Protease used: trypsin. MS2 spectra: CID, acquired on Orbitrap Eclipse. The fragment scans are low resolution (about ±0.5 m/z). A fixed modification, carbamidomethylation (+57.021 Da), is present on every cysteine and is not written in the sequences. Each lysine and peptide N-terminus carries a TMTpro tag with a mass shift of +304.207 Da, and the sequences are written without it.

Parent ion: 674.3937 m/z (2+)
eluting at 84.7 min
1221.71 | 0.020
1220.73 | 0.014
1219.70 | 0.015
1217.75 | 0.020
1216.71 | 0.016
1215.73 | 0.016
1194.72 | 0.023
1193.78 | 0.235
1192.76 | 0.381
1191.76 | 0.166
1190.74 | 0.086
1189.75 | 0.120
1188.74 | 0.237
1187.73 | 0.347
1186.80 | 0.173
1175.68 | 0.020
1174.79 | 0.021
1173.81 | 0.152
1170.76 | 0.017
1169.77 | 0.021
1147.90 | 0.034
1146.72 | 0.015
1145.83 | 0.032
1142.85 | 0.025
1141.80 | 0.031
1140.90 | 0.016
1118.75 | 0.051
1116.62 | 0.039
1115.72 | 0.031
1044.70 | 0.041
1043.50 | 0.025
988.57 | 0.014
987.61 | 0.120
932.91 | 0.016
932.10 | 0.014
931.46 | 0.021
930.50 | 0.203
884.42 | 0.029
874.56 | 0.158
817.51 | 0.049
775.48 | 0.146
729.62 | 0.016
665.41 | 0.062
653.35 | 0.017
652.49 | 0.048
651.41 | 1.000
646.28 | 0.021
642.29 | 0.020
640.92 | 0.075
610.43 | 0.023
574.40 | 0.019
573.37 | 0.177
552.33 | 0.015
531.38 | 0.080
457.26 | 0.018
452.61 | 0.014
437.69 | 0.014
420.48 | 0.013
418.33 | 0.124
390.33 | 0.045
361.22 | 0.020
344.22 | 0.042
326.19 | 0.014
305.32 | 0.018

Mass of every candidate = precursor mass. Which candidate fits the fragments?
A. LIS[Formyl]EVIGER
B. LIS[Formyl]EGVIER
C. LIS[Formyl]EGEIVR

A

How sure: good, 90%
Ions assigned:
- y3, 361.22
- y5, 573.37
- y7, 817.51
- y8, 930.50
- b1, 418.33
- b2, 531.38
- b4, 775.48
- b5, 874.56
- b6, 987.61
- b7, 1044.70
- b8, 1173.81
- y3-17, 344.22
- a1, 390.33
- prec-18(2+), 665.41
- y5 isotope, 574.40
- y8 isotope, 931.46
- b6 isotope, 988.57
- b8 isotope, 1174.79